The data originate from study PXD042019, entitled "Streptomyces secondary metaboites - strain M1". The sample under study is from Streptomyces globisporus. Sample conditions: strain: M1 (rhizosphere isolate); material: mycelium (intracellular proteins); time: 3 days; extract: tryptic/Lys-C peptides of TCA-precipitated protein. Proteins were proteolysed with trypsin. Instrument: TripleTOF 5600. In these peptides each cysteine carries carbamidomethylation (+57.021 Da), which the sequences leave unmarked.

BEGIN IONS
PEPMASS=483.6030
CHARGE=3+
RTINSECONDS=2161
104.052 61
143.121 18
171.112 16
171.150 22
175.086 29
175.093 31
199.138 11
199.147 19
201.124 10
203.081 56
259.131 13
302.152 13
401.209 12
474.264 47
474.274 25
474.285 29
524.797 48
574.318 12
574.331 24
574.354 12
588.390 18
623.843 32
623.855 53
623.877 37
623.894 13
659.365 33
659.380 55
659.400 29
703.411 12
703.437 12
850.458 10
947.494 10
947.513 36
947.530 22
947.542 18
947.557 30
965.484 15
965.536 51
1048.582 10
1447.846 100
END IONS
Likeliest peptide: MAVVTPFDKTALR
Confidence in the match: 99%
Calculated mass: 1447.7857 Da | Error: +1.0 ppm | Cleavages seen: 7 of 12 | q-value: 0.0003 | Taxon: Streptomyces globisporus | Neutral mass: 1447.787 Da
Marked peaks:
* 588.390 = y5
* 703.411 = y6
* 947.530 = y8
* 474.274 = y8 2+
* 1048.582 = y9
* 524.797 = y9 2+
* 574.331 = y10 2+
* 623.855 = y11 2+
* 659.380 = y12 2+
* 203.081 = b2
* 302.152 = b3
* 175.093 = a2
* 104.052 = immonium M